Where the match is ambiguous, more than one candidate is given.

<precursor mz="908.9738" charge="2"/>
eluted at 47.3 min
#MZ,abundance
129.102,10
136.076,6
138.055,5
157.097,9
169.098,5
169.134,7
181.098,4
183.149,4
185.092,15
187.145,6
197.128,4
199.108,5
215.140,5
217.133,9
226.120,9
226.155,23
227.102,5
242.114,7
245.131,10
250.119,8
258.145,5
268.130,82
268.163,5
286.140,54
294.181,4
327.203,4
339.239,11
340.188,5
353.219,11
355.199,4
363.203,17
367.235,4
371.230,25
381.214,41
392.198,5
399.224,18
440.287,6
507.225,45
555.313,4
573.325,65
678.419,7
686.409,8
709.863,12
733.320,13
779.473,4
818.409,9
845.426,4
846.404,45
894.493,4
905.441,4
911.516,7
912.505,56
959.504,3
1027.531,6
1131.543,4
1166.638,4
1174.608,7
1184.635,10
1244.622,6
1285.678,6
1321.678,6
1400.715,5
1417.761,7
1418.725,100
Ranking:
* SPTIPFFDPQ(+0.98)IPKLTD (prob. 0.99)
Modified residues: deamidation on Q10; Calculated monoisotopic mass: 1815.9295 Da; Precursor error: +2.0 ppm; Cleavages seen: 9 of 15; Species: Homo sapiens; Stretches of unproven order: S1-P2, P9-Q10, P12-D16
Fragment matches: 157.097 (a2), 181.098 (int(PT-H2O)), 185.092 (b2), 187.145 (int(TI-CO)), 197.128 (int(TI-H2O)), 199.108 (int(PT)), 215.140 (int(TI)), 217.133 (int(PF-CO)), 226.155 (int(PK)), 227.102 (int(PQ(+0.98))), 245.131 (int(PF)), 258.145 (a3), 268.130 (b3-H2O), 286.140 (b3), 339.239 (int(IPK)), 340.188 (int(PQ(+0.98)I)), 371.230 (a4), 381.214 (b4-H2O), 392.198 (int(PFF)), 399.224 (b4), 440.287 (int(PKLT)), 507.225 (int(PFFD)), 555.313 (y5-H2O), 573.325 (y5), 678.419 (int(PQ(+0.98)IPKL)), 686.409 (y6), 709.863 (y12²⁺), 733.320 (int(PFFDPQ(+0.98))), 894.493 (y8-H2O), 905.441 (b8), 912.505 (y8), 1027.531 (y9), 1131.543 (b10), 1174.608 (y10), 1244.622 (b11), 1321.678 (y11), 1400.715 (y12-H2O), 1418.725 (y12)

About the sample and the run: In terms of species, the sample is from Homo sapiens. Recorded for this sample: material: breast milk. For these spectra the fragmentation method was HCD.